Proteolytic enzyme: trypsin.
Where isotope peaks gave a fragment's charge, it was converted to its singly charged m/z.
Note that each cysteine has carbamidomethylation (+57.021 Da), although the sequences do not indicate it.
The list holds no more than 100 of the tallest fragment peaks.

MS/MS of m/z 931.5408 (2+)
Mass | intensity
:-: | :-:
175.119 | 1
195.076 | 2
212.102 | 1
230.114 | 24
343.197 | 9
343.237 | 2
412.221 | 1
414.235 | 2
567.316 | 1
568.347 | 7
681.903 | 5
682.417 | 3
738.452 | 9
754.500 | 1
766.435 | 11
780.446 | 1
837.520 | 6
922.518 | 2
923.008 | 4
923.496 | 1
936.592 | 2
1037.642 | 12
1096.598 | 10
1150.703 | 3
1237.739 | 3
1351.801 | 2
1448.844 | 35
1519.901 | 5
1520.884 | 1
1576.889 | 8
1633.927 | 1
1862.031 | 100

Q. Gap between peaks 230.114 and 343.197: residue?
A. Observed difference: 113.083. Matching residue: leucine or isoleucine (L/I). Residue mass: 113.084.

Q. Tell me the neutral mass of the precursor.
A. 1861.067 Da, from (m/z − 1.00728) × 2.

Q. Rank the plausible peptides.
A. TQIAPNSITVVGIGPAPVK
Posterior probability: 0.99
Alternative assignments: none found

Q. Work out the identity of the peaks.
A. {"343.24": "y3", "568.35": "y6", "738.45": "y8", "837.52": "y9", "936.59": "y10", "1037.64": "y11", "1150.70": "y12", "1237.74": "y13", "1351.80": "y14", "1448.84": "y15", "1519.90": "y16", "230.11": "b2", "343.20": "b3", "414.24": "b4", "212.10": "b2-H2O", "412.22": "internal-PNSI"}

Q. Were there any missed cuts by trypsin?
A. Zero.